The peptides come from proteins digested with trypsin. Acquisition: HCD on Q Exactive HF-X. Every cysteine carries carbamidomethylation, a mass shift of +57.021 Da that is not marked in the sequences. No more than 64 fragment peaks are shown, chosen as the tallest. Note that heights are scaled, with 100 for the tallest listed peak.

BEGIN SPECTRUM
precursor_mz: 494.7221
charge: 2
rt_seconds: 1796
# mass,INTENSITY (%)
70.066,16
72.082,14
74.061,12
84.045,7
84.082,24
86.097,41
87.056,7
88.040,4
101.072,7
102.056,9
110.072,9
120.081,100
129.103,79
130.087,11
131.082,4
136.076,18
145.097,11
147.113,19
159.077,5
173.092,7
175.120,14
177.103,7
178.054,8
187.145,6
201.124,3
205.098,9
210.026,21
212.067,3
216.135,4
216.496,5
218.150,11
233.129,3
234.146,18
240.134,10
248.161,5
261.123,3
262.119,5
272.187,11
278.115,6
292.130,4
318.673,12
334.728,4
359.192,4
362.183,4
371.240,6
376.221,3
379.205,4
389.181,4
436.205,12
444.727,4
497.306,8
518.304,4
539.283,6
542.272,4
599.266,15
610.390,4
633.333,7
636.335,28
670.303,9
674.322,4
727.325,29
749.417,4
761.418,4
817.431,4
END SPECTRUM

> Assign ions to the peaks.
147.113: y1 | 234.146: y2 | 436.205: y4 | 599.266: y5 | 670.303: y6 | 727.325: y7 | 262.119: b3 | 129.103: y1-H2O | 130.087: y1-NH3 | 216.135: y2-H2O | 87.056: a2 | 292.130: int(GAY) | 84.082: Imm-K-NH3 | 88.040: Imm-D | 120.081: Imm-F | 136.076: Imm-Y

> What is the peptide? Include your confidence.
GGFGAYSDSK, very high